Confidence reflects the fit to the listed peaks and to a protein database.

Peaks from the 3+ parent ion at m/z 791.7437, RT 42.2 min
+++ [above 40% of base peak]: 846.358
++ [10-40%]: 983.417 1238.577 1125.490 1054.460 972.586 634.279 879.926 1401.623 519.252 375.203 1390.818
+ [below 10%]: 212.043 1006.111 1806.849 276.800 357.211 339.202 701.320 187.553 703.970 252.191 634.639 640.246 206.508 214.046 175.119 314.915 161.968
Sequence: KLNFLGSVLYLAAHPDDENTR (prob. 90%)
Chemical formula: C106H165N29O33; Monoisotopic mass: 2372.2125 Da; Cleavages seen: 9 of 20; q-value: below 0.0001; Taxon: Flavobacterium johnsoniae; Order taken from the database: K1-L9, P15-D16, E18-T20
Interpreted peaks:
ion	m/z
y1	175.12
b3-NH3	339.20
internal LGSV	357.21
internal LNF	375.20
y4	519.25
y5	634.28
y12++	701.32
y7	846.36
b9	972.59
y8	983.42
y9	1054.46
y10	1125.49
y11	1238.58
b13	1390.82

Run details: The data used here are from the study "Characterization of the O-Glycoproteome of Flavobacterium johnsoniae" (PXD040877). Sample species: Flavobacterium johnsoniae UW101. Conditions of this sample: strain: UW101; extract: SDS-PAGE gel bands, trypsin digest. Protease used: trypsin. Acquisition instrument: Orbitrap Fusion Lumos.